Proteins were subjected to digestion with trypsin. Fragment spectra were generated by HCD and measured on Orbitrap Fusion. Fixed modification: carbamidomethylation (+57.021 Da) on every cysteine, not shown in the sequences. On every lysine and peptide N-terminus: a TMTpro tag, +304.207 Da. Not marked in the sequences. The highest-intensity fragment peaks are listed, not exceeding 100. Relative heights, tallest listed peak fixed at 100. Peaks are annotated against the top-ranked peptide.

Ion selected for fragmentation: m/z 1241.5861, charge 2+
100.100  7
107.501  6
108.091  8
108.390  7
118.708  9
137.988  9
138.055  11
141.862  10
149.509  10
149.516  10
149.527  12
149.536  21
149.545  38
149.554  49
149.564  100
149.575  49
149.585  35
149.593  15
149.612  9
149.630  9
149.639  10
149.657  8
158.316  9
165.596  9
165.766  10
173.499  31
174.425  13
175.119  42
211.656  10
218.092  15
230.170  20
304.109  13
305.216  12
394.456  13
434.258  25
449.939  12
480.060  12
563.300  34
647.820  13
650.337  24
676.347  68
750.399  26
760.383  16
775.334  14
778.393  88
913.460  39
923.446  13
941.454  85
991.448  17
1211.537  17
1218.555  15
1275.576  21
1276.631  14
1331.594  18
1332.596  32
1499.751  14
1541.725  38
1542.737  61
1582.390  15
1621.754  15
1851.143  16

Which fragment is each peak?
175.119	y1 +R
676.347	y5
991.448	y8 +AED
1331.594	y12
1541.725	y14 +PL
434.258	b1 +E
563.300	b2 +E
650.337	b3 +S
778.393	b4 +Q
941.454	b5 +Y
760.383	b4-H2O
923.446	b5-H2O
750.399	a4
913.460	a5
305.216	intact tag
1542.737	y14+i

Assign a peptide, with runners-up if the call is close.
EESQYPLGGPEAEDQMLER [very high]

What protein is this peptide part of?
Nestin (Nes, Q6P5H2), residues 658 to 676.

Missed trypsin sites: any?
There are none.